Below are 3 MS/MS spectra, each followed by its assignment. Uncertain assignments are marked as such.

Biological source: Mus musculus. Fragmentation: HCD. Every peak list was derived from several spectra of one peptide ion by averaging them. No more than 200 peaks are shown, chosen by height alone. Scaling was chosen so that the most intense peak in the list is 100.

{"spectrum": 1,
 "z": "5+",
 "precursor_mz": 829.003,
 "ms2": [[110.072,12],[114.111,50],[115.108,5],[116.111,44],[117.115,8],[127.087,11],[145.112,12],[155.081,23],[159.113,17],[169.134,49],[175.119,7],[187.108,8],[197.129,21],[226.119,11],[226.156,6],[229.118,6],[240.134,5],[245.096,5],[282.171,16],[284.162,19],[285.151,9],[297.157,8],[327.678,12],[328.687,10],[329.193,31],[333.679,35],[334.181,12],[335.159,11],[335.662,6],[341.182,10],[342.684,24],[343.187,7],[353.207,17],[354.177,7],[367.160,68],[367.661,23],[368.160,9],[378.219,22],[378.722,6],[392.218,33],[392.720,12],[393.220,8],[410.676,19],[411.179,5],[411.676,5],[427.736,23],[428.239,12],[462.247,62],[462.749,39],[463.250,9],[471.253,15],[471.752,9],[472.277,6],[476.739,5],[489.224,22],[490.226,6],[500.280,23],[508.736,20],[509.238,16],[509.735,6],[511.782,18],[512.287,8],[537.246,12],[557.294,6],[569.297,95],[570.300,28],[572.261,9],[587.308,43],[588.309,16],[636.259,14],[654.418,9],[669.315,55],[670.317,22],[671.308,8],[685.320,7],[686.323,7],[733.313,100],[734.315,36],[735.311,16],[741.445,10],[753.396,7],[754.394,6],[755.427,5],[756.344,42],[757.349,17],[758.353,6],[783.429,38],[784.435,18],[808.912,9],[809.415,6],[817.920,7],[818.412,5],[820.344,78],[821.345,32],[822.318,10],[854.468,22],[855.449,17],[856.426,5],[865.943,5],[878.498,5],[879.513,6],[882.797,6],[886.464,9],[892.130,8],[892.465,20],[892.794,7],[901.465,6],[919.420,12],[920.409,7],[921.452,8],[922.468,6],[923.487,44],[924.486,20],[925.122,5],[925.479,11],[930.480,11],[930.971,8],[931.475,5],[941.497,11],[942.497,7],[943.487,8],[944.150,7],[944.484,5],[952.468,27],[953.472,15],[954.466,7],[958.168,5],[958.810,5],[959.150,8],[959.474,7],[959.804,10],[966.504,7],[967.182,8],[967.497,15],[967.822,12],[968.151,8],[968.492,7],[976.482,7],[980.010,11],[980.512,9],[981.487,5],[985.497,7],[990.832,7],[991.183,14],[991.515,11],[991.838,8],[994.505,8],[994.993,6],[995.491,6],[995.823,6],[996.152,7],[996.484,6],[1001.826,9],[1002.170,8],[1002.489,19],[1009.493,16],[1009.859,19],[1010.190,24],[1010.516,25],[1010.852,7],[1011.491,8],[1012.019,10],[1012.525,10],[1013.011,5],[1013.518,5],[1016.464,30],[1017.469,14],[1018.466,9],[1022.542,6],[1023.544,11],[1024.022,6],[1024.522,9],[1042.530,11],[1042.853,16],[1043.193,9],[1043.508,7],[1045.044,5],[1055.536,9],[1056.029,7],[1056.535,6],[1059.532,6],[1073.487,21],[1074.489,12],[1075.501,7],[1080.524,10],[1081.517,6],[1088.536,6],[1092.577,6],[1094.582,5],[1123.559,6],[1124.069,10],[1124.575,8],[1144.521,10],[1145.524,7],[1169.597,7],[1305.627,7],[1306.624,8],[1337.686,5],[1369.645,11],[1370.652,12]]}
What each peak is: 175.119 -> y1 +R | 329.193 -> y3 +PG | 489.224 -> y4 +C(cam) | 636.259 -> y5 +M(ox) | 733.313 -> y6 +P | 367.160 -> y6 2+ | 820.344 -> y7 +S | 410.676 -> y7 2+ | 919.420 -> y8 +V | 1016.464 -> y9 +P | 508.736 -> y9 2+ | 1073.487 -> y10 +G | 537.246 -> y10 2+ | 1144.521 -> y11 +A | 1369.645 -> y14 +PGA | 685.320 -> y14 2+ | 1012.019 -> y19 2+ | 1055.536 -> y20 2+ +S | 1124.069 -> y21 2+ +H | 282.171 -> b1 +(itraq4)-H | 353.207 -> b2 +A | 500.280 -> b3 +F | 587.308 -> b4 +S | 342.684 -> b5 2+ +P | 783.429 -> b6 +V | 392.218 -> b6 2+ | 854.468 -> b7 +A | 427.736 -> b7 2+ | 941.497 -> b8 +S | 471.253 -> b8 2+ | 1169.597 -> b10 +VE | 572.261 -> y5-CH4SO | 669.315 -> y6-CH4SO | 335.159 -> y6-CH4SO 2+ | 756.344 -> y7-CH4SO | 952.468 -> y9-CH4SO | 476.739 -> y9-CH4SO 2+ | 1009.493 -> y10-CH4SO | 1080.524 -> y11-CH4SO | 1305.627 -> y14-CH4SO | 980.010 -> y19-CH4SO 2+ | 1023.544 -> y20-CH4SO 2+ | 569.297 -> b4-H2O | 285.151 -> b4-H2O 2+ | 333.679 -> b5-H2O 2+ | 923.487 -> b8-H2O | 462.247 -> b8-H2O 2+ | 1022.542 -> b9-H2O | 511.782 -> b9-H2O 2+ | 1059.532 -> b20-H3PO4 2+ | 1337.686 -> b24-H3PO4 2+ | 472.277 -> a3 | 755.427 -> a6 | 127.087 -> internal-PG-CO | 155.081 -> internal-PG | 159.113 -> internal-SV-CO | 169.134 -> internal-PV-CO | 187.108 -> internal-SV | 197.129 -> internal-PV | 226.119 -> internal-QP | 229.118 -> internal-VE | 245.096 -> internal-PM(ox) | 284.162 -> internal-SPV | 297.157 -> internal-PGAA | 341.182 -> internal-GPVS | 354.177 -> internal-QPGA | 110.072 -> imm H | 145.112 -> intact tag | 114.111 -> reporter | 115.108 -> reporter | 116.111 -> reporter | 117.115 -> reporter | 334.181 -> b5-H2O 2+ iso1 | 335.662 -> y6-CH4SO 2+ iso1 | 343.187 -> b5 2+ iso1 | 367.661 -> y6 2+ iso1 | 368.160 -> y6 2+ iso2 | 392.720 -> b6 2+ iso1 | 393.220 -> b6 2+ iso2 | 411.179 -> y7 2+ iso1 | 411.676 -> y7 2+ iso2 | 428.239 -> b7 2+ iso1 | 462.749 -> b8-H2O 2+ iso1 | 463.250 -> b8-H2O 2+ iso2 | 471.752 -> b8 2+ iso1 | 490.226 -> y4 iso1 | 509.238 -> y9 2+ iso1 | 509.735 -> y9 2+ iso2 | 512.287 -> b9-H2O 2+ iso1 | 570.300 -> b4-H2O iso1 | 588.309 -> b4 iso1 | 670.317 -> y6-CH4SO iso1 | 734.315 -> y6 iso1 | 735.311 -> y6 iso2 | 757.349 -> y7-CH4SO iso1 | 758.353 -> y7-CH4SO iso2 | 784.435 -> b6 iso1 | 821.345 -> y7 iso1 | 920.409 -> y8 iso1 | 924.486 -> b8-H2O iso1 | 925.479 -> b8-H2O iso2 | 942.497 -> b8 iso1 | 943.487 -> b8 iso2 | 944.484 -> b8 iso3 | 953.472 -> y9-CH4SO iso1 | 954.466 -> y9-CH4SO iso2 | 980.512 -> y19-CH4SO 2+ iso1 | 1012.525 -> y19 2+ iso1 | 1013.011 -> y19 2+ iso2 | 1013.518 -> y19 2+ iso3 | 1017.469 -> y9 iso1 | 1018.466 -> y9 iso2 | 1056.029 -> y20 2+ iso1 | 1056.535 -> y20 2+ iso2 | 1074.489 -> y10 iso1 | 1075.501 -> y10 iso2 | 1081.517 -> y11-CH4SO iso1 | 1124.575 -> y21 2+ iso1 | 1145.524 -> y11 iso1 | 1306.624 -> y14-CH4SO iso1 | 1370.652 -> y14 iso1
Top candidate: (itraq4)-HAFSPVASVES(ph)ASGETLHSPK(itraq4)VGQPGAAGPVSPM(ox)C(cam)PGR [45%] or (itraq4)-HAFSPVASVESAS(ph)GETLHSPK(itraq4)VGQPGAAGPVSPM(ox)C(cam)PGR [30%] or (itraq4)-HAFSPVASVESASGETLHS(ph)PK(itraq4)VGQPGAAGPVSPM(ox)C(cam)PGR [10%] or (itraq4)-HAFSPVASVESASGET(ph)LHSPK(itraq4)VGQPGAAGPVSPM(ox)C(cam)PGR [10%]
Source protein: Alpha-2-HS-glycoprotein (Ahsg, P29699)

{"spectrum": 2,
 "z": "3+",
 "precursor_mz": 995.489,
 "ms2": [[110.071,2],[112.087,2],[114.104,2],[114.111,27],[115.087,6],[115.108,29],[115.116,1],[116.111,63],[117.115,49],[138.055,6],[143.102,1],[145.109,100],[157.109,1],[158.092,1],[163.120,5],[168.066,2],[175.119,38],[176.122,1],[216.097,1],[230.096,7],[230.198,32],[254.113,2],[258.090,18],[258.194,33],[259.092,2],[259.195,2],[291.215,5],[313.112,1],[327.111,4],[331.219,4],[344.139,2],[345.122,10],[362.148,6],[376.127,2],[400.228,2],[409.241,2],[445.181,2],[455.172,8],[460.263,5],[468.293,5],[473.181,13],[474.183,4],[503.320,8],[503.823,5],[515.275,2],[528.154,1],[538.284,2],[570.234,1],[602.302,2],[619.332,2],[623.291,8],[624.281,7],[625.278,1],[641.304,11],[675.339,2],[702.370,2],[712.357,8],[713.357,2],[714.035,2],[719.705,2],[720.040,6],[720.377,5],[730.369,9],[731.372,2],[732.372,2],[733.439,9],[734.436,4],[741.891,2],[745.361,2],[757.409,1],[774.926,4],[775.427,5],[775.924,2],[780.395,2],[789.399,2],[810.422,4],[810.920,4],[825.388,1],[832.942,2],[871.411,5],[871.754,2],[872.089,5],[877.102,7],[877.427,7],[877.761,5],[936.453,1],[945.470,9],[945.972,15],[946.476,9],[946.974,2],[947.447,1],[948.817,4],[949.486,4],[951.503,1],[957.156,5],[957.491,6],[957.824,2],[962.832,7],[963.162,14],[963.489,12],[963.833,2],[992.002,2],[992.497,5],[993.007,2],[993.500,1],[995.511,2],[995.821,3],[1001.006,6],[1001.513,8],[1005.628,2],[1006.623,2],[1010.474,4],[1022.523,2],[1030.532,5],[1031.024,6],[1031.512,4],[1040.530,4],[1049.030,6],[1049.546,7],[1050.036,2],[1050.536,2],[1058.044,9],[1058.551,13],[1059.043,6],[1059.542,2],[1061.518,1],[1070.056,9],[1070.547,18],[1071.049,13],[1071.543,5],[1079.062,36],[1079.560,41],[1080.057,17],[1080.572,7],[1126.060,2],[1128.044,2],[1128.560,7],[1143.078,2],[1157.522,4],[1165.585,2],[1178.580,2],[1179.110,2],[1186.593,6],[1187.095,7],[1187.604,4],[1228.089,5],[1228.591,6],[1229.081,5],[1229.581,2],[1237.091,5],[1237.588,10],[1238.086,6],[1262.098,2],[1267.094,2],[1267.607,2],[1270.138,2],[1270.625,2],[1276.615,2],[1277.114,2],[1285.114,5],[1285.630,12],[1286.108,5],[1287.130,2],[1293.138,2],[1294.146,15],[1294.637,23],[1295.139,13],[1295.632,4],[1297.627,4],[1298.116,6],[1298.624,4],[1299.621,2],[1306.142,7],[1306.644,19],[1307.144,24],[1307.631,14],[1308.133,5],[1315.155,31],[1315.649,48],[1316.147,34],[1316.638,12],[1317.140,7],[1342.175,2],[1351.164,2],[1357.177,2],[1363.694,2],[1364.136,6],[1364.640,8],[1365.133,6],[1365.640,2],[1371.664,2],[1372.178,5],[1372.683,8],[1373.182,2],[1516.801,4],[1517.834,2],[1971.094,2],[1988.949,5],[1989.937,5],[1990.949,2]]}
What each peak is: 175.119 -> y1 +R | 331.219 -> y2 +R | 460.263 -> y3 +E | 1128.044 -> y19 2+ | 1364.136 -> y23 2+ | 258.194 -> b1 +(itraq4)-I | 515.275 -> b3 +PC(cam) | 602.302 -> b4 +S | 730.369 -> b5 +Q | 157.109 -> y1-H2O | 158.092 -> y1-NH3 | 745.361 -> y6-H3PO4 | 741.891 -> y13-H3PO4 2+ | 1030.532 -> y18-H3PO4 2+ | 1079.062 -> y19-H3PO4 2+ | 1143.078 -> y20-H3PO4 2+ | 1186.593 -> y21-H3PO4 2+ | 1315.155 -> y23-H3PO4 2+ | 712.357 -> b5-H2O | 230.198 -> a1 | 702.370 -> a5 | 962.832 -> parent-H3PO4 3+ | 327.111 -> internal-PC(cam)S-H2O | 345.122 -> internal-PC(cam)S | 376.127 -> internal-C(cam)SQ | 409.241 -> internal-PPTI | 473.181 -> internal-PC(cam)SQ | 538.284 -> internal-PPTIE | 570.234 -> internal-PC(cam)SQP | 675.339 -> internal-PPTIEH | 110.071 -> imm H | 112.087 -> imm R-NH3 | 145.109 -> intact tag | 114.104 -> reporter | 114.111 -> reporter | 115.108 -> reporter | 115.116 -> reporter | 116.111 -> reporter | 117.115 -> reporter | 176.122 -> y1 iso1 | 259.195 -> b1 iso1 | 474.183 -> internal-PC(cam)SQ iso1 | 713.357 -> b5-H2O iso1 | 731.372 -> b5 iso1 | 732.372 -> b5 iso2 | 963.162 -> parent-H3PO4 3+ iso1 | 963.489 -> parent-H3PO4 3+ iso2 | 963.833 -> parent-H3PO4 3+ iso3 | 1031.024 -> y18-H3PO4 2+ iso1 | 1031.512 -> y18-H3PO4 2+ iso2 | 1079.560 -> y19-H3PO4 2+ iso1 | 1080.057 -> y19-H3PO4 2+ iso2 | 1080.572 -> y19-H3PO4 2+ iso3 | 1187.095 -> y21-H3PO4 2+ iso1 | 1187.604 -> y21-H3PO4 2+ iso2 | 1315.649 -> y23-H3PO4 2+ iso1 | 1316.147 -> y23-H3PO4 2+ iso2 | 1316.638 -> y23-H3PO4 2+ iso3 | 1364.640 -> y23 2+ iso1 | 1365.133 -> y23 2+ iso2 | 1365.640 -> y23 2+ iso3
Top candidate: (itraq4)-IPC(cam)SQPPTIEHGSINLPRS(ph)SEERR [40%] or (itraq4)-IPC(cam)SQPPTIEHGSINLPRSS(ph)EERR [35%] or (itraq4)-IPC(cam)SQPPTIEHGS(ph)INLPRSSEERR [15%]
Source protein: Complement factor H (Cfh, P06909)

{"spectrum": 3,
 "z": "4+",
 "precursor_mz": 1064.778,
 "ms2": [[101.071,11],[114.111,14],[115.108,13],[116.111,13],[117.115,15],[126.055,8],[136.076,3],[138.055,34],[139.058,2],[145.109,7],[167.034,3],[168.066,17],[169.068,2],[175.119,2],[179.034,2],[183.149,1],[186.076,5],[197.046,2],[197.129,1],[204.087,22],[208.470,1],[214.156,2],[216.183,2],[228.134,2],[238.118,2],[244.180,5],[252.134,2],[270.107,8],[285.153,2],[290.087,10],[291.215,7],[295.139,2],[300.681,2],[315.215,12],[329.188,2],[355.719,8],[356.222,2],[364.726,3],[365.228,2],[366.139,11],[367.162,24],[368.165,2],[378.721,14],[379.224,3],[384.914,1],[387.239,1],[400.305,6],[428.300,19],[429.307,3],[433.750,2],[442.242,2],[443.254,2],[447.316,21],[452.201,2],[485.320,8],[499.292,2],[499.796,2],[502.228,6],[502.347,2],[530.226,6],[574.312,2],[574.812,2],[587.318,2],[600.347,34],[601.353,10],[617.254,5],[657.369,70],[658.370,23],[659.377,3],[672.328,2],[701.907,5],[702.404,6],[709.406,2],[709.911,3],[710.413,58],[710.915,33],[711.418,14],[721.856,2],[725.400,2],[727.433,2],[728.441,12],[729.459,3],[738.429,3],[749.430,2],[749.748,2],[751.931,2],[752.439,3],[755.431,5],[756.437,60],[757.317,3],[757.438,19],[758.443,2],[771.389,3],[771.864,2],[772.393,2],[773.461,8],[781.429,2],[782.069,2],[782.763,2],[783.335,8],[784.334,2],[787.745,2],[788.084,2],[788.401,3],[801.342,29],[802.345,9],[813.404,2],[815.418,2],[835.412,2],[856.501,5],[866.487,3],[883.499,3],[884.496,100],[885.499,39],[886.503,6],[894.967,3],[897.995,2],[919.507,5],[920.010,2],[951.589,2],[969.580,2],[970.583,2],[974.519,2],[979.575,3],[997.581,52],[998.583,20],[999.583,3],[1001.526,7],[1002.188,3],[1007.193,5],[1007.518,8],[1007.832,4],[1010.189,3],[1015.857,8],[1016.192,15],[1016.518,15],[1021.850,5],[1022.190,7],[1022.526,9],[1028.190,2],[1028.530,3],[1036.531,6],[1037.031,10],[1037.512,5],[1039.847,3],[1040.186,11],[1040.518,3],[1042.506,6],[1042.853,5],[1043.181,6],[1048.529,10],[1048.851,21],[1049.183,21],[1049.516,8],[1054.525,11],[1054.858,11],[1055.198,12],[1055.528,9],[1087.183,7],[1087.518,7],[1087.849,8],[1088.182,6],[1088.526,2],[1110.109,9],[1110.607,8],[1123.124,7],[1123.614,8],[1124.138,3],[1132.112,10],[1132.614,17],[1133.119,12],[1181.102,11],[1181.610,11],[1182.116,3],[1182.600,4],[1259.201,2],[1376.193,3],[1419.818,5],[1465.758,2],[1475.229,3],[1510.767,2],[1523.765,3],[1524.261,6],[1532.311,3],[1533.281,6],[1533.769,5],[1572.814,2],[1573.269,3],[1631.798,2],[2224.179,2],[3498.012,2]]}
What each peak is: 291.215 -> y1 +K(itraq4) | 447.316 -> y2 +R | 725.400 -> y4 +YD | 1419.818 -> y11 | 710.413 -> y11 2+ | 894.967 -> y14 2+ +STT(ph) | 1181.102 -> y20 2+ | 787.745 -> y20 3+ | 1087.183 -> y28 3+ | 244.180 -> b1 +(itraq4)-V | 315.215 -> b2 +A | 428.300 -> b3 +L | 485.320 -> b4 +G | 600.347 -> b5 +D | 657.369 -> b6 +G | 756.437 -> b7 +V | 884.496 -> b8 +Q | 997.581 -> b9 +L | 429.307 -> y2-H2O | 751.931 -> y12-H3PO4 2+ | 919.507 -> y15-H3PO4 2+ | 1132.112 -> y20-H3PO4 2+ | 738.429 -> b7-H2O | 866.487 -> b8-H2O | 979.575 -> b9-H2O | 216.183 -> a1 | 400.305 -> a3 | 728.441 -> a7 | 856.501 -> a8 | 969.580 -> a9 | 228.134 -> internal-VQ | 252.134 -> internal-PPG | 270.107 -> internal-PGD | 285.153 -> internal-GVQ | 367.162 -> internal-PPGD | 530.226 -> internal-PPGDY | 617.254 -> internal-PPGDYS | 101.071 -> imm Q | 136.076 -> imm Y | 145.109 -> intact tag | 114.111 -> reporter | 115.108 -> reporter | 116.111 -> reporter | 117.115 -> reporter | 368.165 -> internal-PPGD iso1 | 601.353 -> b5 iso1 | 658.370 -> b6 iso1 | 659.377 -> b6 iso2 | 710.915 -> y11 2+ iso1 | 711.418 -> y11 2+ iso2 | 752.439 -> y12-H3PO4 2+ iso1 | 757.438 -> b7 iso1 | 758.443 -> b7 iso2 | 788.084 -> y20 3+ iso1 | 885.499 -> b8 iso1 | 886.503 -> b8 iso2 | 920.010 -> y15-H3PO4 2+ iso1 | 998.583 -> b9 iso1 | 999.583 -> b9 iso2 | 1087.518 -> y28 3+ iso1 | 1087.849 -> y28 3+ iso2 | 1088.182 -> y28 3+ iso3 | 1132.614 -> y20-H3PO4 2+ iso1 | 1133.119 -> y20-H3PO4 2+ iso2 | 1181.610 -> y20 2+ iso1 | 1182.116 -> y20 2+ iso2 | 1182.600 -> y20 2+ iso3
Top candidate: (itraq4)-VALGDGVQLPPGDYSTT(ph)PGGTLFSTT(ph)PGGTRIIYDRK(itraq4) [55%] or (itraq4)-VALGDGVQLPPGDYS(ph)TTPGGTLFSTT(ph)PGGTRIIYDRK(itraq4) [20%] or (itraq4)-VALGDGVQLPPGDYST(ph)TPGGTLFSTT(ph)PGGTRIIYDRK(itraq4) [5%] or (itraq4)-VALGDGVQLPPGDY(ph)STTPGGTLFSTT(ph)PGGTRIIYDRK(itraq4) [5%]
Source protein: Eukaryotic translation initiation factor 4E-binding protein 1 (Eif4ebp1, Q60876)